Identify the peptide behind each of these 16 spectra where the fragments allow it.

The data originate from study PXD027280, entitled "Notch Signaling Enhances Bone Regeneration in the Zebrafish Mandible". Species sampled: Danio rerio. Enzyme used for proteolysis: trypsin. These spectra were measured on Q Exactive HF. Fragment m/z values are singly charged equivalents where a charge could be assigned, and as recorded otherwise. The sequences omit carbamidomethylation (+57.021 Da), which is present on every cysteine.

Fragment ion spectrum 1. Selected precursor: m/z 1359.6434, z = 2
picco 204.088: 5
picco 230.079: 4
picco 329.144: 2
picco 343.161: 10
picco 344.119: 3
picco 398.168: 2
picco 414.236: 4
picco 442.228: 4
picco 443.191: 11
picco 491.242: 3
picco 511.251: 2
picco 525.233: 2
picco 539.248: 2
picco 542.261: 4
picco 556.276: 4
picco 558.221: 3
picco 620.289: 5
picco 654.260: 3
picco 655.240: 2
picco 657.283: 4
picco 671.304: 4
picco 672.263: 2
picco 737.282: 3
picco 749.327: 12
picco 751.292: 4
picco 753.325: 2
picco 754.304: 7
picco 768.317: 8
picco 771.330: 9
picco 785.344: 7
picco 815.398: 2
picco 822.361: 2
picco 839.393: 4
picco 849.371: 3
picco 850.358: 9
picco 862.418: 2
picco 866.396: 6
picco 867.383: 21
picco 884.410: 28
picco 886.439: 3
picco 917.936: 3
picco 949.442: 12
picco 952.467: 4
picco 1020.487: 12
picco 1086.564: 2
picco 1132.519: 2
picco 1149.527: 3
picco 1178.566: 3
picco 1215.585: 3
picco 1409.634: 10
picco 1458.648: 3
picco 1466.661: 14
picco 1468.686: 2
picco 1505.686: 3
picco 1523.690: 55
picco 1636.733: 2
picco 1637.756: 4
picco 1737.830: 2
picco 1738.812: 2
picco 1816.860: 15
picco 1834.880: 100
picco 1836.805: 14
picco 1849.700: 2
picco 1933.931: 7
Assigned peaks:
491.24 y4
620.29 y5
749.33 y6
862.42 y7
949.44 y8
1020.49 y9
1149.53 y10
1409.63 y12
1466.66 y13
1523.69 y14
1737.83 y16
1834.88 y17
917.94 y17++
1933.93 y18
343.16 b3
442.23 b4
556.28 b5
671.30 b6
785.34 b7
884.41 b8
1132.52 y10-NH3
1505.69 y14-H2O
1816.86 y17-H2O
539.25 b5-NH3
768.32 b7-NH3
866.40 b8-H2O
867.38 b8-NH3
1178.57 b11-NH3
414.24 a4
230.08 internal ND
329.14 internal NDV
344.12 internal NDN
443.19 internal NDVN
Interpretation: INDVNDNVPTLGGPYEASIEENTEK, probability 0.99
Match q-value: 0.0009; Protein: Desmoglein-2.1 (dsg2.1, H2EQR6)

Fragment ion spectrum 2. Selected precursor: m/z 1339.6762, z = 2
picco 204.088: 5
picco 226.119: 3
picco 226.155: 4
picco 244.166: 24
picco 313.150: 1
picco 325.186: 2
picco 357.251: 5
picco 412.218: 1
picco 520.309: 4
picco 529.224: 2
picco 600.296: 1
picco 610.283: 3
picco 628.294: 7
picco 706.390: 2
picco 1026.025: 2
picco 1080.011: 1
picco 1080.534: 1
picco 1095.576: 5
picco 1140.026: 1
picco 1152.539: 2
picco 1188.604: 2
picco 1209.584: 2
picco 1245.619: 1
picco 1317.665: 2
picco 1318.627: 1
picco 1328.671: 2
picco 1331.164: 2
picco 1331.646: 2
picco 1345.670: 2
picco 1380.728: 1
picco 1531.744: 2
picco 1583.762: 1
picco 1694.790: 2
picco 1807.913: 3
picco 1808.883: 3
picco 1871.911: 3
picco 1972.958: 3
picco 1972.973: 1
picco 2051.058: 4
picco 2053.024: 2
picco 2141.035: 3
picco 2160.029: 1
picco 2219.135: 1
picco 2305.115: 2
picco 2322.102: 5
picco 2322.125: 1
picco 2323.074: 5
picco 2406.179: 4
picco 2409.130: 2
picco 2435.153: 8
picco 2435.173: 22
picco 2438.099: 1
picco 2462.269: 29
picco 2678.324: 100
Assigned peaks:
244.17 y2
357.25 y3
520.31 y4
706.39 y5
1583.76 y13
2051.06 y17
1026.03 y17++
2462.27 y21
529.22 b5
628.29 b6
1095.58 b10
1871.91 b17
1972.96 b18
1080.01 b19++
2322.10 b20
2435.17 b21
226.16 y2-H2O
610.28 b6-H2O
2141.04 b19-H2O
1152.54 b20-H2O++
1209.58 b21-NH3++
600.30 a6
1331.16 p-NH3++
2678.32 p
226.12 internal PQ
313.15 internal SPQ
325.19 internal PQV
412.22 internal SPQV
Interpretation: TDSPQVPLTRPGETQTYTWYLPK, probability 0.90
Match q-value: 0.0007; Protein: ferroxidase (cp, Q7ZU12)

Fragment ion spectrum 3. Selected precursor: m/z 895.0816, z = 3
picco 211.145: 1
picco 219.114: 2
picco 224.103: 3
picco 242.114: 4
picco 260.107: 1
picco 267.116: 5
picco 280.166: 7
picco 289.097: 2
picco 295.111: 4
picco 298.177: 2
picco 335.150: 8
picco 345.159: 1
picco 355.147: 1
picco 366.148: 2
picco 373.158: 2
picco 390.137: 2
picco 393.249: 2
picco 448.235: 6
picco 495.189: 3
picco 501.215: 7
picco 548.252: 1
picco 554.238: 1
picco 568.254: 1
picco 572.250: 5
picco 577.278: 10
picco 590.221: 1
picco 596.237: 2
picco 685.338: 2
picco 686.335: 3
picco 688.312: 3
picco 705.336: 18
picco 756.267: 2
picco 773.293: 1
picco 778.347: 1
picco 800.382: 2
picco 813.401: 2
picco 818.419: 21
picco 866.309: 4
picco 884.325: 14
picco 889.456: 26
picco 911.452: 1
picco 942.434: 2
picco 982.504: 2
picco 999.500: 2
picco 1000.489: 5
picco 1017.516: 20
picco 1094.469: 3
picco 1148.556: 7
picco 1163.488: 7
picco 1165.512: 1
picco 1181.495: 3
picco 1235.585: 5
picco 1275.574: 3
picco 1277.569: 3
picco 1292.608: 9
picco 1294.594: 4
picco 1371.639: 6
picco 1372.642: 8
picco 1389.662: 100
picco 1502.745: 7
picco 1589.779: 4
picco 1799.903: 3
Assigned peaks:
335.15 y2
448.24 y3
577.28 y4
705.34 y5
818.42 y6
889.46 y7
1017.52 y8
1148.56 y9
1235.59 y10
1292.61 y11
1389.66 y12
1502.75 y13
1589.78 y14
1799.90 y16
295.11 b2
366.15 b3
495.19 b4
596.24 b5
756.27 b6
884.33 b7
1094.47 b9
1181.50 b10
1294.59 b11
688.31 y5-NH3
999.50 y8-H2O
1000.49 y8-NH3
1275.57 y11-NH3
1371.64 y12-H2O
1372.64 y12-NH3
686.34 y12-H2O++
866.31 b7-H2O
1163.49 b10-H2O
267.12 a2
211.15 internal PL
224.10 internal PGS-H2O
242.11 internal PGS
260.11 internal MQ
280.17 internal PLS-H2O
289.10 internal CQ
298.18 internal PLS
501.22 internal PGSMQ
572.25 internal PGSMQA
Interpretation: YMAETCQPLSLPGSMQALQELCR, probability 0.99
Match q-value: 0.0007; Protein: Troponin I type 2a (Skeletal, fast), tandem duplicate 1 isoform X1 (tnni2a.1, A0AC58IV62)

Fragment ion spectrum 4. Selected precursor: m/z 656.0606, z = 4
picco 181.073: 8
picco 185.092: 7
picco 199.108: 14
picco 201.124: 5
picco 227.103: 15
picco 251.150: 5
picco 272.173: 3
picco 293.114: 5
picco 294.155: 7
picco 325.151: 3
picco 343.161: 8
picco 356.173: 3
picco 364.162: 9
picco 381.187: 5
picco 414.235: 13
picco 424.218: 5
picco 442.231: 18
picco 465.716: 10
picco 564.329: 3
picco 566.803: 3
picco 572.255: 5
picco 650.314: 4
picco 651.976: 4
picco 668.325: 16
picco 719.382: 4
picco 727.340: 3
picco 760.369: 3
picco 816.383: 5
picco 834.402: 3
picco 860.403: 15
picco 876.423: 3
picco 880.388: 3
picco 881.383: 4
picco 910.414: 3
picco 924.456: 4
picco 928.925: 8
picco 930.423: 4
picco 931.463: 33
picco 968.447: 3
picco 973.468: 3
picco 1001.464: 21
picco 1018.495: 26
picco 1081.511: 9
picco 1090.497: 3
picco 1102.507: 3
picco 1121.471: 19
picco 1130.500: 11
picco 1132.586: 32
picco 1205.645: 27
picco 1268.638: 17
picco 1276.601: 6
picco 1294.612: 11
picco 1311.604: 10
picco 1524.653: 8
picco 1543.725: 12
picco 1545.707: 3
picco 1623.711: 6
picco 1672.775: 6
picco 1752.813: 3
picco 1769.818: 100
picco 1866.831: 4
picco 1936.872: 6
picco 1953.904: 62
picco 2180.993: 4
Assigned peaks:
860.40 y7
1543.73 y13
1672.78 y14
1769.82 y15
928.93 y16++
1953.90 y17
651.98 y17+++
1090.50 y19++
727.34 y19+++
760.37 y20+++
185.09 b2
343.16 b4
442.23 b5
668.33 b7
1936.87 y17-NH3
968.45 y17-H2O++
325.15 b4-H2O
424.22 b5-H2O
650.31 b7-H2O
834.40 b9-H2O
931.46 b10-H2O
414.24 a5
199.11 internal PT
227.10 internal PE
Interpretation: SPTGVPEPSPEGGRHEFPCHGYVK, probability 0.90
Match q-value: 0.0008; Protein: Alpha-2-HS-glycoprotein 1 precursor (ahsg1, A0A8M1PKY8)

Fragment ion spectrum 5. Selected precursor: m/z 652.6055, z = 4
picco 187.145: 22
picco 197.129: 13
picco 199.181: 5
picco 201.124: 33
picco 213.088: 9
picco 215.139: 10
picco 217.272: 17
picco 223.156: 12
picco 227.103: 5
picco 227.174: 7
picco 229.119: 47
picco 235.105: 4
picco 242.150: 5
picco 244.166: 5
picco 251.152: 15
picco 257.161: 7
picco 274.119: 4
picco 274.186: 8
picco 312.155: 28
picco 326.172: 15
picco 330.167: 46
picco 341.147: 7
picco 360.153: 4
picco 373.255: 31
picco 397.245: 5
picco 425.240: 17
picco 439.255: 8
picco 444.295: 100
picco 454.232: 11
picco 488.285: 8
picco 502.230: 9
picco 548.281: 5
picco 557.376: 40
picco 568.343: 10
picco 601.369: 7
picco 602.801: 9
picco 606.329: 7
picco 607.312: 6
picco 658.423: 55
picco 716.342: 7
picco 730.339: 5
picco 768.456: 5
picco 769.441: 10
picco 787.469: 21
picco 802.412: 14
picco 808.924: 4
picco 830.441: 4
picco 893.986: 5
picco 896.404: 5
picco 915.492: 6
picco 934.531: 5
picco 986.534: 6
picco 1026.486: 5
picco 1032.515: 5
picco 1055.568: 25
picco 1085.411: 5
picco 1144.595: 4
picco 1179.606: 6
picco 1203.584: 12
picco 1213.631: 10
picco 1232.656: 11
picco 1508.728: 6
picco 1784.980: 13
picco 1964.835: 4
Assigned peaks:
274.19 y2
373.26 y3
444.30 y4
557.38 y5
658.42 y6
787.47 y7
934.53 y8
229.12 b2
330.17 b3
257.16 y2-NH3
769.44 y7-H2O
1232.66 y12-H2O
312.16 b3-H2O
425.24 b4-H2O
201.12 a2
187.15 internal TL-CO
197.13 internal PV
215.14 internal TL
223.16 internal HI-CO
227.10 internal PE
251.15 internal HI
326.17 internal PVE
439.26 internal LPVE
548.28 internal PEHIA
Interpretation: VETLPVELPEHIASASFETLAVVR, probability 0.90
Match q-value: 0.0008; Protein: Vitellogenin 7 precursor (vtg7, A3KMS4)

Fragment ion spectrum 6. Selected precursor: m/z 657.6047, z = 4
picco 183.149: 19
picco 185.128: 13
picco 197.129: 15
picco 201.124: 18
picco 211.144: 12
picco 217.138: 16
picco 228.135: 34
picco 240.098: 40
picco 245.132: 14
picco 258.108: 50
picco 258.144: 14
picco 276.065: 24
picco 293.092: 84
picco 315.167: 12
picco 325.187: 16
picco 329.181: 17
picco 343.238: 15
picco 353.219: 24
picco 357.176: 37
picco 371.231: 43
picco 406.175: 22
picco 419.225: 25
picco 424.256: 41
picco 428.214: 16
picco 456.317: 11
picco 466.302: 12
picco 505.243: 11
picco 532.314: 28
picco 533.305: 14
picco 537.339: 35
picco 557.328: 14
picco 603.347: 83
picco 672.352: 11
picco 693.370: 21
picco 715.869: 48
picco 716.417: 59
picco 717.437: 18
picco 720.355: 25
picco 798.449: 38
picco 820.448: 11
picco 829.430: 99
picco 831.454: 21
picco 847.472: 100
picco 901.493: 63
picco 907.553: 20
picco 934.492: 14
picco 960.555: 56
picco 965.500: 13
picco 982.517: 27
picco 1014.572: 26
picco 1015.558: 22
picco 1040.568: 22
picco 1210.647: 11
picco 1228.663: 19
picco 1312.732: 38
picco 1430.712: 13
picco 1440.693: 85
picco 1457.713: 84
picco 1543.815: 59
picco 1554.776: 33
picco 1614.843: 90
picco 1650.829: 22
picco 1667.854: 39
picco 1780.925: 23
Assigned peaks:
419.23 y4
532.31 y5
603.35 y6
847.47 y8
960.56 y9
228.14 b2
672.35 b6
1457.71 b14
1554.78 b15
1667.85 b16
1780.93 b17
201.12 y2-NH3
258.14 y5-NH3++
982.52 b10-H2O
1440.69 b14-NH3
720.36 b14-H2O++
1650.83 b16-NH3
315.17 internal SVQ
329.18 internal GALS
371.23 internal ALSV
Interpretation: QVGHHIGALSVQDDPLLMLALNSAK, probability 0.90
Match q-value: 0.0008; Protein: Nebulin isoform X1 (neb, A0AC58GGB3)

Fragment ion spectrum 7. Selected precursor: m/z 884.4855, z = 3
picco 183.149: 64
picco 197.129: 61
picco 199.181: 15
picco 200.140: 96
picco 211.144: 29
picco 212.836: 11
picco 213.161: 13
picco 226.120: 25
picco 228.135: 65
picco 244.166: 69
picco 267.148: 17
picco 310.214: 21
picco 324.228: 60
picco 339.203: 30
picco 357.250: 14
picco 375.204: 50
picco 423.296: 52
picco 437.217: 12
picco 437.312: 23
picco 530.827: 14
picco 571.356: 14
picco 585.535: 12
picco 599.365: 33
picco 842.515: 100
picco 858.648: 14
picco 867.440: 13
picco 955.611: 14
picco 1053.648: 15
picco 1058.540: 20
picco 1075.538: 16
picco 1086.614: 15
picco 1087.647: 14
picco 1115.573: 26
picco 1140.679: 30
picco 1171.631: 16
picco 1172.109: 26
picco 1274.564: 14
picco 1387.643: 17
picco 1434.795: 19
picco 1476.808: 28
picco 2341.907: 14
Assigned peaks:
244.17 y2
357.25 y3
842.52 y7
955.61 y8
1476.81 y12
1058.54 y18++
1171.63 y20++
197.13 b2
310.21 b3
423.30 b4
324.23 internal PIL
339.20 internal LPQ
437.31 internal PILI
Interpretation: VPILIGTTNHEFGWMLPQIFLPK, probability 0.90
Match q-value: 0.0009; Protein: Carboxylic ester hydrolase (ces2a, Q08BF1)

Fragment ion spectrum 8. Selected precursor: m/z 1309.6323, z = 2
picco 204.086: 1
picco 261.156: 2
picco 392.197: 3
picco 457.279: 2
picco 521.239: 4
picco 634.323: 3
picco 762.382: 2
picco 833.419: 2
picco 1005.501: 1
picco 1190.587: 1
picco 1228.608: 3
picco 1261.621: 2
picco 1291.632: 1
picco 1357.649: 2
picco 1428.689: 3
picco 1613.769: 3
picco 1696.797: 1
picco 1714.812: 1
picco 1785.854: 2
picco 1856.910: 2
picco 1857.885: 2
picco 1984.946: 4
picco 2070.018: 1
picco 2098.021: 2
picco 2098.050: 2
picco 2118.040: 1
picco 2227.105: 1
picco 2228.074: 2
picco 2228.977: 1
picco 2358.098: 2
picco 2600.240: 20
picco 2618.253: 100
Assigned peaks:
261.16 y2
392.20 y3
521.24 y4
634.32 y5
762.38 y6
833.42 y7
1005.50 y9
1190.59 y12
1261.62 y13
2118.04 y20
1228.61 b10
1357.65 b11
1428.69 b12
1613.77 b15
1714.81 b16
1785.85 b17
1984.95 b19
2098.02 b20
2358.10 b22
1696.80 b16-H2O
2618.25 p
Interpretation: ELEEISERLEEAGGATAAQIEMNK, probability 0.99
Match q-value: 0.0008

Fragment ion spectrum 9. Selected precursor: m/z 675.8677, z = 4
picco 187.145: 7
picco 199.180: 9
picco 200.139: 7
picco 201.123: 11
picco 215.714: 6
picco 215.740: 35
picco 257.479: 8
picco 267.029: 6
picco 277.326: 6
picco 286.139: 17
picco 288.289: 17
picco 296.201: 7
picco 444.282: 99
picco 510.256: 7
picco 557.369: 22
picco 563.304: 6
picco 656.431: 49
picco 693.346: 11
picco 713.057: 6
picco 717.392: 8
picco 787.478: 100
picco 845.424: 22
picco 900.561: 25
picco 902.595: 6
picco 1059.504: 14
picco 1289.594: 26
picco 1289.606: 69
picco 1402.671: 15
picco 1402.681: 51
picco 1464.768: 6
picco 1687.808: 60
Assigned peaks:
444.28 y4
557.37 y5
656.43 y6
787.48 y7
900.56 y8
1059.50 b9
1289.61 b11
1402.68 b12
1687.81 b15
693.35 b12-NH3++
201.12 internal SI
286.14 internal LGD
Interpretation: TPEEIRDAFTELLGDIIMVIPSIK, probability 0.90
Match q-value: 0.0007; Protein: Carboxylic ester hydrolase (ces3, Q1LUZ9)

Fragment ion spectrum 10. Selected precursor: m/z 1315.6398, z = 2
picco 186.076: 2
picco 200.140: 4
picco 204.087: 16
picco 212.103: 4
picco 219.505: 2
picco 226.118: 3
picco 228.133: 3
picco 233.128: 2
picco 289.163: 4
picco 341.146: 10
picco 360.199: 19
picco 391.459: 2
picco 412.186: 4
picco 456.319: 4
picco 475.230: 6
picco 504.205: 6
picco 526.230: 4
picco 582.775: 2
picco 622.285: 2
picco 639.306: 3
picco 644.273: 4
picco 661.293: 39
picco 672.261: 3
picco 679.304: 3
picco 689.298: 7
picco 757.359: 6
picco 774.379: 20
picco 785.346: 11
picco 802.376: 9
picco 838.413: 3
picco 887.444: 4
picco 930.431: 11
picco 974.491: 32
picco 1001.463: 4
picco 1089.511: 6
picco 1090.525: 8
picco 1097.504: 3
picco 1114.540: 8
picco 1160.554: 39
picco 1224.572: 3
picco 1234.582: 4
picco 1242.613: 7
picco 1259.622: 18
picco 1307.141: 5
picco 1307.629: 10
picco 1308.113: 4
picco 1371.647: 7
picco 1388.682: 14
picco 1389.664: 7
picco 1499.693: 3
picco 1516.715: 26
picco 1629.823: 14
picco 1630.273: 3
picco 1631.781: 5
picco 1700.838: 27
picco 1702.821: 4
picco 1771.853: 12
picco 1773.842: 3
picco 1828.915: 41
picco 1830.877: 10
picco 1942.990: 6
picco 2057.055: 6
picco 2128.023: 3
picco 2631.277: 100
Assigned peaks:
289.16 y3
360.20 y4
475.23 y5
661.29 y7
774.38 y8
887.44 y9
974.49 y10
1089.51 y11
1160.55 y12
1259.62 y13
1388.68 y14
1516.72 y15
1629.82 y16
1700.84 y17
1771.85 y18
1828.92 y19
504.21 b5
689.30 b7
802.38 b8
930.43 b10
1001.46 b11
1114.54 b12
1242.61 b13
1371.65 b14
644.27 y7-NH3
757.36 y8-NH3
1499.69 y15-NH3
672.26 b7-NH3
785.35 b8-NH3
233.13 a2
1307.14 p-NH3++
200.14 internal NL-CO
212.10 internal PGG
228.13 internal NL
341.15 internal PGGE
Interpretation: YPGGEANLGAALQEVADSLLGEDAGGR, probability 0.99
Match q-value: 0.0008; Protein: Uncharacterized protein col6a3 isoform X1 (col6a3, A0AC58GGD6)

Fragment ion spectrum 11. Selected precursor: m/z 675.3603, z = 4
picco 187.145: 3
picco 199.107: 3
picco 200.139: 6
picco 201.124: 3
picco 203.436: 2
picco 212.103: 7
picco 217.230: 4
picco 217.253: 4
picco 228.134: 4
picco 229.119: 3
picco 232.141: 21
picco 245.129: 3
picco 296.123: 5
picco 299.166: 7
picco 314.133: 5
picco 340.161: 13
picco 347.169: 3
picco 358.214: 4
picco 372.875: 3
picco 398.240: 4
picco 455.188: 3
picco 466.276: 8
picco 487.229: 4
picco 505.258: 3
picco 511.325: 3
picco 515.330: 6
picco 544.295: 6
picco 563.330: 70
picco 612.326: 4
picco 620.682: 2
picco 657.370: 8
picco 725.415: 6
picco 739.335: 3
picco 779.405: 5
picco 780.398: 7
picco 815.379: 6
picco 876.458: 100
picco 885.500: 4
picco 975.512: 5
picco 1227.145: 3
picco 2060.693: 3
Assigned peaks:
466.28 y4
563.33 y5
779.41 y7
876.46 y8
398.24 b5
511.33 b6
725.42 b8
200.14 internal NI-CO
201.12 internal ID-CO
212.10 internal PN
228.13 internal NI
229.12 internal ID
296.12 internal PSE-H2O
314.13 internal PSE
340.16 internal PNQ
455.19 internal DPNQ
487.23 internal PNQF
Interpretation: AIGGVIDVIGNIDPNQFVPSEPPPPR, probability 0.90
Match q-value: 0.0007; Protein: Calpain small subunit 1a (capns1a, Q1LYC9)

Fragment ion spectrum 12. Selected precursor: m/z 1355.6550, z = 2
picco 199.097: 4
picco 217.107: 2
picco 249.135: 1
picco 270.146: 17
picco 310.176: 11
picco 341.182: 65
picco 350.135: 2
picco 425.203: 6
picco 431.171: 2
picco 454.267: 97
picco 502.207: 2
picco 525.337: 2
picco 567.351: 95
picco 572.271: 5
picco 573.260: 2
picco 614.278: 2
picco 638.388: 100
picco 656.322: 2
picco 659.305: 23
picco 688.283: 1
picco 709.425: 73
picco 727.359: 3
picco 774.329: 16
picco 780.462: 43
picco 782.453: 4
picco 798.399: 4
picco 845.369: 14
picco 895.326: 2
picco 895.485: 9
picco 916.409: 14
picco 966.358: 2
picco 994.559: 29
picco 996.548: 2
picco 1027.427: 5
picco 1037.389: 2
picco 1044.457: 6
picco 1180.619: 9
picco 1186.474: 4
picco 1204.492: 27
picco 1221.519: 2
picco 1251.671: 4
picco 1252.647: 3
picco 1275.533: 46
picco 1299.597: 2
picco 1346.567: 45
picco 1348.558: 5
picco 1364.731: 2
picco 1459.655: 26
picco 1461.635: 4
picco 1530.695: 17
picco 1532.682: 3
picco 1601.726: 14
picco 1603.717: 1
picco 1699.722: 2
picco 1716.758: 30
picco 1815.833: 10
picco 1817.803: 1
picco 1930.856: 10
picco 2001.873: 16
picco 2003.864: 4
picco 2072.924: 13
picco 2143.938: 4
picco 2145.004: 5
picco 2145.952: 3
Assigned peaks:
310.18 y2
425.20 y3
572.27 y4
659.31 y5
774.33 y6
845.37 y7
916.41 y8
1044.46 y9
1204.49 y10
1275.53 y11
1346.57 y12
1459.66 y13
1530.70 y14
1601.73 y15
1716.76 y16
1815.83 y17
1930.86 y18
2001.87 y19
2072.92 y20
2143.94 y21
270.15 b3
341.18 b4
454.27 b5
567.35 b6
638.39 b7
709.43 b8
780.46 b9
895.49 b10
994.56 b11
1180.62 b13
1251.67 b14
1364.73 b15
1027.43 y9-NH3
1186.47 y10-H2O
1699.72 y16-NH3
350.14 internal DSF
431.17 internal AACQ
Interpretation: (ac)-AVGALLAAADVDAALAACQAADSFDYK, probability 0.99
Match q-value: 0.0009; Protein: Parvalbumin (pvalb1, Q804W0)

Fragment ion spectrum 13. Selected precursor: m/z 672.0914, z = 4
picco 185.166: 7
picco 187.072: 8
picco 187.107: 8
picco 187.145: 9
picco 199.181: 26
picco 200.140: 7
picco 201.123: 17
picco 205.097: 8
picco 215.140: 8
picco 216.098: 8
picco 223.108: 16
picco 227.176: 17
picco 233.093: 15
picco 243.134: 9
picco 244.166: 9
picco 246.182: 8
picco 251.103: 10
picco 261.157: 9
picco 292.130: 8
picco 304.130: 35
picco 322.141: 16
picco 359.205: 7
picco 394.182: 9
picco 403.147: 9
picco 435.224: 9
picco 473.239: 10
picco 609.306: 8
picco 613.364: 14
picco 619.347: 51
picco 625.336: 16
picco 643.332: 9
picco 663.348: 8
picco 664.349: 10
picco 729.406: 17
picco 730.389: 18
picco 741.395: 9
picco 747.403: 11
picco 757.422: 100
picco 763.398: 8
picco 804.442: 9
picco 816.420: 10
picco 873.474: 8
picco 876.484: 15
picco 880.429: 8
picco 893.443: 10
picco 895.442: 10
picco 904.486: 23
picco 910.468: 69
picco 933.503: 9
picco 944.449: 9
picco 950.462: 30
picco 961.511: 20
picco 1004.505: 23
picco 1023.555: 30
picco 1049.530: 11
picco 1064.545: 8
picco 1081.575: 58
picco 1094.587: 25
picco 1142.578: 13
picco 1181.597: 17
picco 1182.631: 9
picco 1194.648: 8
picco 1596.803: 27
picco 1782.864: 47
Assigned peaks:
261.16 y2
625.34 y5
1081.58 y9
1194.65 y10
741.40 y13++
613.36 b5
757.42 b7
904.49 b8
961.51 b9
1064.55 y9-NH3
292.13 internal SGF
Interpretation: RLIETSGFGENSEAISQQILNHNK, probability 0.90
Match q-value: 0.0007; Protein: Desmoplakin-A (dspa, A0A8M2BID5)

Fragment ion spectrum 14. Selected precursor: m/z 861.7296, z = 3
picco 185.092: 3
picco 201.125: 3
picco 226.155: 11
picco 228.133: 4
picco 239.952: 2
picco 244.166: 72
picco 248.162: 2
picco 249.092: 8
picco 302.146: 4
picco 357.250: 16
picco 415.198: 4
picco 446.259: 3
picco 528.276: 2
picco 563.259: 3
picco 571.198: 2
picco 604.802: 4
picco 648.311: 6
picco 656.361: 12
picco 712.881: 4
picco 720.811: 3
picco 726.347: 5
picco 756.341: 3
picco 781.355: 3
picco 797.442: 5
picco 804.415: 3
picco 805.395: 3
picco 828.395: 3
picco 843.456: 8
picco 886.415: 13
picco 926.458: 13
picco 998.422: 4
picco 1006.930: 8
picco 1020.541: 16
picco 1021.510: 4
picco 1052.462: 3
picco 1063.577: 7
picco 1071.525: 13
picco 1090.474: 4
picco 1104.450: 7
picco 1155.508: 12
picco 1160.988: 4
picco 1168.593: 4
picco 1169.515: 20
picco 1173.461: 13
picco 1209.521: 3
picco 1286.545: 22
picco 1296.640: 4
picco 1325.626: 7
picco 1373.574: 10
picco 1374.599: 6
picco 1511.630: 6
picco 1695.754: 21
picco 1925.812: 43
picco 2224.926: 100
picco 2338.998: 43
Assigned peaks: no assignments
Interpretation: no reliable match

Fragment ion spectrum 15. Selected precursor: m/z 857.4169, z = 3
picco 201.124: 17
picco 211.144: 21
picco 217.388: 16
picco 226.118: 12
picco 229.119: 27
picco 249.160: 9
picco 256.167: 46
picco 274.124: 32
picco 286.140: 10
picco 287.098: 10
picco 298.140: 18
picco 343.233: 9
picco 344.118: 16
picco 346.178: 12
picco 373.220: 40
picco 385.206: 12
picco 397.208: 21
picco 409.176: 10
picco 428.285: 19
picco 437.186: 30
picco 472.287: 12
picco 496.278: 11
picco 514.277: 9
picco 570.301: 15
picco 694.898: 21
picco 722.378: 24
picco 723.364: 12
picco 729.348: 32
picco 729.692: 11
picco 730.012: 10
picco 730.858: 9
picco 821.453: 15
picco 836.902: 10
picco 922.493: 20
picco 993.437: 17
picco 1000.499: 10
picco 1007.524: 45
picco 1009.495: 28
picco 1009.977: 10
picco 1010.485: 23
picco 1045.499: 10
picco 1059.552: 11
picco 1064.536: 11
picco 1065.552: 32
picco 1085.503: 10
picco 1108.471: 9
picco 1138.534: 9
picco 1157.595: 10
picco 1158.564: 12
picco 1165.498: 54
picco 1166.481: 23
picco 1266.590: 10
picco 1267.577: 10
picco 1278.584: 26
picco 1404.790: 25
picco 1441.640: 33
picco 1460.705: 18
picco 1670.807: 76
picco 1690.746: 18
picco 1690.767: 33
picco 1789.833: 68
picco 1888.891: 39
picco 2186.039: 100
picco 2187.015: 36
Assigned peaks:
373.22 y3
472.29 y4
722.38 y6
821.45 y7
922.49 y8
1059.55 y9
1460.71 y13
730.86 y13++
256.17 b3
385.21 b4
1138.53 b22-H2O++
Interpretation: GVVEPAEVVDNGDQTHTVSYVPTR as its M+1 isotope, probability 0.90

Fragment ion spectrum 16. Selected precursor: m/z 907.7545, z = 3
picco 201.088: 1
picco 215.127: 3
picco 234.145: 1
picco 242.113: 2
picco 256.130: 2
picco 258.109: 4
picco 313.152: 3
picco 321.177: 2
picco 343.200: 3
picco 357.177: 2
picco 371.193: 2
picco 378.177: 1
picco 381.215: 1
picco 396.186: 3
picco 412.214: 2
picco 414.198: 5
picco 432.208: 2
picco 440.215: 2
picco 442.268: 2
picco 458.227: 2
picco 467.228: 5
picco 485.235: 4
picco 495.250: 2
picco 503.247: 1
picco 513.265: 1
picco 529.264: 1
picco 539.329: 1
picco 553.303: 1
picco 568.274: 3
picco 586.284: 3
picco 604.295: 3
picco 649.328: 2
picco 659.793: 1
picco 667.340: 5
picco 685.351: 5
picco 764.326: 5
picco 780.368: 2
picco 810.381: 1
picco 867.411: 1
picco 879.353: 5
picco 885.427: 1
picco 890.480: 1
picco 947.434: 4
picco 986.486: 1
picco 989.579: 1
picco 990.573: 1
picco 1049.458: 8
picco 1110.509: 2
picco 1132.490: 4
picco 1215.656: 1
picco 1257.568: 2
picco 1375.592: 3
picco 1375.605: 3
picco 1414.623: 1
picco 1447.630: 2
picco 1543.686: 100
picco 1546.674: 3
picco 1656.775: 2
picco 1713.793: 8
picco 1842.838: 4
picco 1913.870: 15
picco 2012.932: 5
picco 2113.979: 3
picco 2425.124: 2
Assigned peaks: no assignments
Interpretation: no confident match